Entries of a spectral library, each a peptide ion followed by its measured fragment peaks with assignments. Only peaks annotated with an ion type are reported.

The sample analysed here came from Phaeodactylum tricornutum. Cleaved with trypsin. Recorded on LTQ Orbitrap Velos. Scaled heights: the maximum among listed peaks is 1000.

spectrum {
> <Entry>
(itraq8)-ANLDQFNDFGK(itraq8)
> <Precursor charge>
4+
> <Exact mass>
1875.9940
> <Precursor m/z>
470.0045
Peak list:
230.077, 71 int(ND); 244.092, 55 int(DQ);
254.671, 43 y2(2+); 305.210, 125 intact tag;
328.205, 44 y3(2+); 376.246, 306 b1;
451.314, 596 y1; 490.289, 476 b2;
508.336, 1000 y2; 571.302, 103 y7-18(2+);
603.371, 151 b3; 718.398, 199 b4;
770.437, 68 y4; 846.461, 272 b5;
884.468, 44 y5
}
Est. probability: 99%

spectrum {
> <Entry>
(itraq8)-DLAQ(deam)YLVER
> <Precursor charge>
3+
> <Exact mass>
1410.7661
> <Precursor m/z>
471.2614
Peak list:
102.055, 198 imm. E; 136.075, 794 imm. Y;
175.119, 345 y1; 287.134, 95 y2-17;
304.160, 158 y2; 305.211, 90 intact tag;
386.206, 67 y3-17; 403.229, 559 y3;
420.237, 1000 b1; 505.320, 132 a2;
516.313, 607 y4; 533.320, 673 b2;
576.358, 53 a3; 604.359, 461 b3;
679.377, 708 y5; 705.406, 86 a4;
733.399, 657 b4; 790.404, 105 y6-18;
808.421, 384 y6; 879.454, 93 y7;
896.467, 244 b5
}
Est. probability: 99%